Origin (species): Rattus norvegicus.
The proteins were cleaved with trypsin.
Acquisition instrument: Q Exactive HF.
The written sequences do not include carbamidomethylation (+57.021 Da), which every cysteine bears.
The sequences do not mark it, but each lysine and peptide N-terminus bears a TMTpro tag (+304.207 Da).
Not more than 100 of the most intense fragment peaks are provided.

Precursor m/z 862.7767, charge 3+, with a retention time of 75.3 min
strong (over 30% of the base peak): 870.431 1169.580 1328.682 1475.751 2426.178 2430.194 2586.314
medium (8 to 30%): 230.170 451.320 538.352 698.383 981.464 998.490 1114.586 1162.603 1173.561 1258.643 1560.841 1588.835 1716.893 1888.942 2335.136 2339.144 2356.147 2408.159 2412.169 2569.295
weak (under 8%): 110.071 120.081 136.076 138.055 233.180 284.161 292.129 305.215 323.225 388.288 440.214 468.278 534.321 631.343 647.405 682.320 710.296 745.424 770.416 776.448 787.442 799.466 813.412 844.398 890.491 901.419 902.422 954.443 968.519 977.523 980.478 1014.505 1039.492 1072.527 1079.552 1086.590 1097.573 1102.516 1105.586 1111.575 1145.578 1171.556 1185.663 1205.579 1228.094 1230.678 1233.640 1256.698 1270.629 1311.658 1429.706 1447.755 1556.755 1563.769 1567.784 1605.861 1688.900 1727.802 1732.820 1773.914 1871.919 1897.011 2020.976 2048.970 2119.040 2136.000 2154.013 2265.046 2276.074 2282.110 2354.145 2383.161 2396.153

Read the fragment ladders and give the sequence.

A precursor at m/z 862.7767 with charge 3+ means a neutral mass of 2585.308 Da.

Reading from the C-terminal end, the y series starts at water plus a proton (19.018):
y1 451.320: +432.302 = K(+304.21)
y2 538.352: +87.032 = S
y3 698.383: +160.031 = C(+57.02)
y4 813.412: +115.029 = D
y5 870.431: +57.019 = G
y6 998.490: +128.059 = Q
y7 1111.575: +113.085 = L/I
y8 1258.643: +147.068 = F
y 2119.040: +860.397 = a gap (residues unknown)
Between the last y ion and the whole peptide (MH+): 467.28 = Y with the terminal +304.21

For the b series, read from the N-terminus and start from a proton (1.007):
b1 468.278: +467.271 = Y with the terminal +304.21
b2 631.343: +163.065 = Y
b3 787.442: +156.099 = R
b 1114.586: +327.144 = a gap (residues unknown)
b 1328.682: +214.096 = possibly D + V
b 1475.751: +147.069 = F
b 1588.835: +113.084 = L/I
b 1716.893: +128.058 = Q
b 1773.914: +57.021 = G
b 1888.942: +115.028 = D
b 2048.970: +160.028 = C(+57.02)
b 2136.000: +87.030 = S
Step from the last b ion to MH+ less water: 432.30 = K(+304.21)

Sequence with mass gaps: YYR[327.144 Da][214.096 Da]FLQGDCSK. Read L as L or I.

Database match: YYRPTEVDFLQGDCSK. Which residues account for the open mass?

- PTE: calculated 327.143, observed 327.144
- VD: calculated 214.095, observed 214.096
Peptide mass: 2585.308 Da (calculated).

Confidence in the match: near certain
Peak identities: {"imm. F": 120.081, "imm. Y": 136.076, "tag ion": 305.215, "y1": 451.320, "b1": 468.278, "y2": 538.352, "b2": 631.343, "y3": 698.383, "b3-NH3": 770.416, "b3": 787.442, "y4": 813.412, "y5": 870.431, "b5-NH3": 968.519, "y6-H2O": 980.478, "y6-NH3": 981.464, "y6": 998.490, "a6": 1086.590, "y7": 1111.575, "b6": 1114.586, "y8": 1258.643, "b8-NH3": 1311.658, "b8": 1328.682, "a9": 1447.755, "b9": 1475.751, "a10": 1560.841, "b10": 1588.835, "a11": 1688.900, "b11": 1716.893, "b12": 1773.914, "b13-NH3": 1871.919, "b13": 1888.942, "a14": 2020.976, "b14": 2048.970, "y15": 2119.040, "b15": 2136.000, "p": 2586.314}